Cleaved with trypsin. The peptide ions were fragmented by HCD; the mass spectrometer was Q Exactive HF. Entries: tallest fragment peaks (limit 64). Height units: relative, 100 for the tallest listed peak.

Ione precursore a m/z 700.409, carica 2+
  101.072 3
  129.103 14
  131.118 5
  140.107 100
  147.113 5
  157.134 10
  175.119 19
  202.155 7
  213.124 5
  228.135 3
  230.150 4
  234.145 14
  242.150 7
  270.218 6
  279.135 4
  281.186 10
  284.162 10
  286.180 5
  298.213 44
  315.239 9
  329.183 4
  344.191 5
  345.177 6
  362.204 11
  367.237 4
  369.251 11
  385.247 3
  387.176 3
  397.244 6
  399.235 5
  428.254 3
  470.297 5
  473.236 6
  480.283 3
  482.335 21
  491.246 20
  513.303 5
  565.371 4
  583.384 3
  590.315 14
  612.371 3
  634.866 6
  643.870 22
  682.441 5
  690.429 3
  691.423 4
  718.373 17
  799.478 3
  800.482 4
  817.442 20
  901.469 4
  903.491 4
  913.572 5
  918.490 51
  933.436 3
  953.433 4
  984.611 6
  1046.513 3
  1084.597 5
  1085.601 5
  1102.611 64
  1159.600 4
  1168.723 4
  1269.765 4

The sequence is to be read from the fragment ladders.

The precursor m/z of 700.409 at charge 2+ translates to a neutral mass of 1398.803 Da.

y ions read from the C-terminal end; the starting point is water plus a proton (19.018):
y1 147.113: +128.095 = K
y2 234.145: +87.032 = S
y3 362.204: +128.059 = Q
y4 491.246: +129.042 = E
y5 590.315: +99.069 = V
y6 718.373: +128.058 = Q
y7 817.442: +99.069 = V
y8 918.490: +101.048 = T
y? 1102.611: +184.121 = a gap that fits A + L/I (order open)
Subtracting the last y ion from MH+: 297.20 = an unread stretch

b series, N-terminal residue first, counted from a proton (1.007):
b? 298.213: +297.206 = an unread stretch
b? 482.335: +184.122 = a gap that fits A + L/I (order open)
b? 583.384: +101.049 = T

The steps fix [gap 297.206][gap 184.122]TVQVEQSK, where a mass stands for residues that they leave open.

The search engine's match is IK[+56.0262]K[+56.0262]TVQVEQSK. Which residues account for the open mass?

297.206 = IK[+56.0262] (calculated 297.205)
184.122 = K[+56.0262] (calculated 184.121)
Calculated mass 1398.808 Da; observed 1398.803 Da.

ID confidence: 90%
Annotated peaks: 101.072 = immonium Q; 129.103 = y1-H2O; 147.113 = y1; 228.135 = internal VQ; 234.145 = y2; 270.218 = a2; 281.186 = b2-NH3; 298.213 = b2; 329.183 = internal TVQ; 344.191 = y3-H2O; 345.177 = y3-NH3; 362.204 = y3; 367.237 = internal K[+56.0262]TV-H2O; 369.251 = internal K[+56.0262]K[+56.0262]; 385.247 = internal K[+56.0262]TV; 397.244 = b6-NH3++; 428.254 = internal TVQV; 470.297 = internal K[+56.0262]K[+56.0262]T; 473.236 = y4-H2O; 482.335 = b3; 491.246 = y4; 513.303 = internal K[+56.0262]TVQ; 565.371 = b4-H2O; 583.384 = b4; 590.315 = y5; 634.866 = y10-H2O++; 643.870 = y10++; 718.373 = y6; 817.442 = y7; 901.469 = y8-NH3; 918.490 = y8; 1084.597 = y9-H2O; 1085.601 = y9-H2O isotope; 1102.611 = y9